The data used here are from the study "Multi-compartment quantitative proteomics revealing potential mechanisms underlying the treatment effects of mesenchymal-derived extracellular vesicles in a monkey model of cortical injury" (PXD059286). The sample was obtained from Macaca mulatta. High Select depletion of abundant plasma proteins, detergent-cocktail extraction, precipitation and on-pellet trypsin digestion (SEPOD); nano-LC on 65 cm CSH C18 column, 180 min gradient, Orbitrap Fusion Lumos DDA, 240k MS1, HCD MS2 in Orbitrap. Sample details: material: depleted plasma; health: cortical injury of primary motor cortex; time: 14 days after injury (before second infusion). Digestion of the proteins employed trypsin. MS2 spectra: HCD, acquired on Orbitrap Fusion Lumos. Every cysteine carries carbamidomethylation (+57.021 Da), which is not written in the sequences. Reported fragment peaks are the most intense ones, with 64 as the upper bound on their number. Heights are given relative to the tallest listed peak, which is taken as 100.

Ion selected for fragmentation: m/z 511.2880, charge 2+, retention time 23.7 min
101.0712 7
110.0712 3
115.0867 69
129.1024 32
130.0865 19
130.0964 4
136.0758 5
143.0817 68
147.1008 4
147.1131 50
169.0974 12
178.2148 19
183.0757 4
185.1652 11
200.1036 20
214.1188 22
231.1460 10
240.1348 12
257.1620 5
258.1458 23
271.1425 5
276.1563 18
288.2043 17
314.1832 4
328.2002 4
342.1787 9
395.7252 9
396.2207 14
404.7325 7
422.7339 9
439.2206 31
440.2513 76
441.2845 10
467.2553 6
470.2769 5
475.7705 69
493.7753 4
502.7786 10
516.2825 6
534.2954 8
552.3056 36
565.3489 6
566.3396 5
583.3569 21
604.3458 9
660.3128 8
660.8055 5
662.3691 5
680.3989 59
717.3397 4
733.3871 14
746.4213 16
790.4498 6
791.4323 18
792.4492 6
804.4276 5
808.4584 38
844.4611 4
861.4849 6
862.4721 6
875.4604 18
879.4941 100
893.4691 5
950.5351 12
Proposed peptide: AAAQKLYEK [0.99]
Elemental formula: C46H76N12O14; Bonds covered: 8 of 8; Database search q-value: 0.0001; Residues the ladder does not order: none
Labelled peaks:
* 101.0712 = immonium Q
* 115.0867 = a(2)
* 129.1024 = y(1)-H2O
* 130.0865 = y(1)-NH3
* 136.0758 = immonium Y
* 143.0817 = b(2)
* 147.1131 = y(1)
* 200.1036 = int(AQ)
* 214.1188 = b(3)
* 257.1620 = int(QK)
* 258.1458 = y(2)-H2O
* 271.1425 = int(AAQ)
* 276.1563 = y(2)
* 314.1832 = a(4)
* 328.2002 = int(AQK)
* 342.1787 = b(4)
* 395.7252 = y(6)-H2O++
* 396.2207 = y(6)-NH3++
* 404.7325 = y(6)++
* 439.2206 = y(3)
* 440.2513 = y(7)++
* 441.2845 = int(AQKL)
* 467.2553 = y(8)-NH3++
* 470.2769 = b(5)
* 475.7705 = y(8)++
* 502.7786 = parent-NH3++
* 534.2954 = y(4)-H2O
* 552.3056 = y(4)
* 565.3489 = b(6)-H2O
* 583.3569 = b(6)
* 680.3989 = y(5)
* 746.4213 = b(7)
* 790.4498 = y(6)-H2O
* 791.4323 = y(6)-NH3
* 808.4584 = y(6)
* 861.4849 = y(7)-H2O
* 862.4721 = y(7)-NH3
* 875.4604 = b(8)
* 879.4941 = y(7)
* 950.5351 = y(8)